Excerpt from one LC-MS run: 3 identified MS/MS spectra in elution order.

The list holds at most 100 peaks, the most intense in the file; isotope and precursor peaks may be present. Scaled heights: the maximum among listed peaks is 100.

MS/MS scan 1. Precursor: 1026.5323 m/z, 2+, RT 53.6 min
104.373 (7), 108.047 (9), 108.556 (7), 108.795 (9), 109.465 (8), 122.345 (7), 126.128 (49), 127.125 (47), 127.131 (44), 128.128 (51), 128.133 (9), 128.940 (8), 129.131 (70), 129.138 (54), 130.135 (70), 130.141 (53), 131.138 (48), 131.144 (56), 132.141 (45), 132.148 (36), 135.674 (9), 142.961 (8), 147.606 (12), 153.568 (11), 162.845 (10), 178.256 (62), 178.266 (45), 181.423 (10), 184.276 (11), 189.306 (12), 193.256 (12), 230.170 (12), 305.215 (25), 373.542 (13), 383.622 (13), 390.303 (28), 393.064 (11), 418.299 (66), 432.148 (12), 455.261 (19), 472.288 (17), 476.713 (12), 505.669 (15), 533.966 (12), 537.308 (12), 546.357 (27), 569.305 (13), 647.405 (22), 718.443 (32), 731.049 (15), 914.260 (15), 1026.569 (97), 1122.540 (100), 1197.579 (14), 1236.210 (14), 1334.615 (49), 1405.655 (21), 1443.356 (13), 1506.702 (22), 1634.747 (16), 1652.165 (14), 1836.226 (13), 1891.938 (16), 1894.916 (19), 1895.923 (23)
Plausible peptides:
#1 [TMTpro]-LQTAPDYGQGMNPISR, probability 90%
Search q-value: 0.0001 | Precursor neutral mass: 2051.050 Da
Fragment ions: y4 at 472.29 | y10 at 1122.54 | y12 at 1334.62 | y13 at 1405.66 | y14 at 1506.70 | y15 at 1634.75 | b1 at 418.30 | b2 at 546.36 | b3 at 647.41 | b4 at 718.44 | y4-NH3 at 455.26 | y5-NH3 at 569.31 | a1 at 390.30 | tag ion at 305.22 | reporter ion at 126.13 | reporter ion at 127.13 | reporter ion at 127.13 | reporter ion at 128.13 | reporter ion at 128.13 | reporter ion at 129.13 | reporter ion at 129.14 | reporter ion at 130.14 | reporter ion at 130.14 | reporter ion at 131.14 | reporter ion at 131.14 | reporter ion at 132.14 | reporter ion at 132.15

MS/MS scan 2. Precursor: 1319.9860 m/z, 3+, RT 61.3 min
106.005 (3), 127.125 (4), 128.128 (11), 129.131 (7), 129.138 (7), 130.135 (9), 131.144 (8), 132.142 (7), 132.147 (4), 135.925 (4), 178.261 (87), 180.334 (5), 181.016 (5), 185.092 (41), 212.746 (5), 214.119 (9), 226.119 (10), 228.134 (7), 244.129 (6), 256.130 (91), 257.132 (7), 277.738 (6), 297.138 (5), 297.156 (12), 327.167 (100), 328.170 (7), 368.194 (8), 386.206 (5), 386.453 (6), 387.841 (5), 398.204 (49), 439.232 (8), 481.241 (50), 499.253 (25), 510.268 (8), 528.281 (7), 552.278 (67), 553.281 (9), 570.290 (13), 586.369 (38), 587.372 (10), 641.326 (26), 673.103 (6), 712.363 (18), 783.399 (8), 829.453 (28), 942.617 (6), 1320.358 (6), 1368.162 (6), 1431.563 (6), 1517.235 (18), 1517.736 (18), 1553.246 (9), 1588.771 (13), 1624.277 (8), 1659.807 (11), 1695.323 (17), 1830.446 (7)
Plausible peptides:
#1 [Acetyl]-AAAAATAAAAAAPSGGGGGGEEERLEEK[TMTpro]SEDQDLQGLR, probability 90%
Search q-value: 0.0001 | Precursor neutral mass: 3956.936 Da
Fragment ions: y5 at 586.37 | y7 at 829.45 | y22 2+ at 1368.16 | y26 2+ at 1517.24 | b2 at 185.09 | b3 at 256.13 | b4 at 327.17 | b5 at 398.20 | b6 at 499.25 | b7 at 570.29 | b8 at 641.33 | b9 at 712.36 | b10 at 783.40 | b6-H2O at 481.24 | b7-H2O at 552.28 | a3 at 228.13 | int AAA at 214.12 | int AAT-H2O at 226.12 | int AAT at 244.13 | int EERL at 528.28 | reporter ion at 127.13 | reporter ion at 128.13 | reporter ion at 129.13 | reporter ion at 129.14 | reporter ion at 130.14 | reporter ion at 131.14 | reporter ion at 132.14 | reporter ion at 132.15 | b3 isotope at 257.13 | b4 isotope at 328.17 | b7-H2O isotope at 553.28 | y5 isotope at 587.37 | y26 2+ isotope at 1517.74

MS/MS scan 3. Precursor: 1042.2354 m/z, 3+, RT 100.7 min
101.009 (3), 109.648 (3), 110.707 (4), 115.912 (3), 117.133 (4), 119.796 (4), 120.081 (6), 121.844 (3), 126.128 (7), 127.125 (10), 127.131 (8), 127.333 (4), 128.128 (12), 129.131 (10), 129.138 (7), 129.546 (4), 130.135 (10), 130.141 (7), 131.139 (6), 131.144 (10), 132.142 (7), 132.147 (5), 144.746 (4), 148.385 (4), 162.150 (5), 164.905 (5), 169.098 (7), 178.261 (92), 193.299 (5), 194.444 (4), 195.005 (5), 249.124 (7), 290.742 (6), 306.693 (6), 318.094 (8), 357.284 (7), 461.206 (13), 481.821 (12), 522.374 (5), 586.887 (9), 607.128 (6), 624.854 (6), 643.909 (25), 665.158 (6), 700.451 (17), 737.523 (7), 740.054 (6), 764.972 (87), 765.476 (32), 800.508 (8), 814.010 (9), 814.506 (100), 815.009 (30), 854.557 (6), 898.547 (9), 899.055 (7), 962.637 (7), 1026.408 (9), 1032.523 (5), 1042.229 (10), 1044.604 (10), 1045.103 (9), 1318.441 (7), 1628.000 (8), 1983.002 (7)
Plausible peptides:
#1 [TMTpro]-K[TMTpro]GPAPLNLEVPAYEFTSDDVVVVG, probability 90%
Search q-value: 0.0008 | Precursor neutral mass: 3123.684 Da
Fragment ions: b1 at 737.52 | b4 at 962.64 | b4 2+ at 481.82 | b6 2+ at 586.89 | b7 2+ at 643.91 | b8 2+ at 700.45 | b9 2+ at 764.97 | b10 at 1628.00 | b10 2+ at 814.51 | b12 2+ at 898.55 | b14 2+ at 1044.60 | int PA at 169.10 | int FT at 249.12 | int SDD at 318.09 | int PAYE at 461.21 | F immonium at 120.08 | reporter ion at 126.13 | reporter ion at 127.13 | reporter ion at 127.13 | reporter ion at 128.13 | reporter ion at 129.13 | reporter ion at 129.14 | reporter ion at 130.14 | reporter ion at 130.14 | reporter ion at 131.14 | reporter ion at 131.14 | reporter ion at 132.14 | reporter ion at 132.15 | b9 2+ isotope at 765.48 | b10 2+ isotope at 815.01 | b12 2+ isotope at 899.06 | b14 2+ isotope at 1045.10

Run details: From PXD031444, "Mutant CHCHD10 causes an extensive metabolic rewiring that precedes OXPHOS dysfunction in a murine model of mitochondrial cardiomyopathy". Sample species: Mus musculus. Recorded for this sample: material: heart. Digestion was done with trypsin. Instrument: Orbitrap Fusion Lumos (fragmentation by HCD).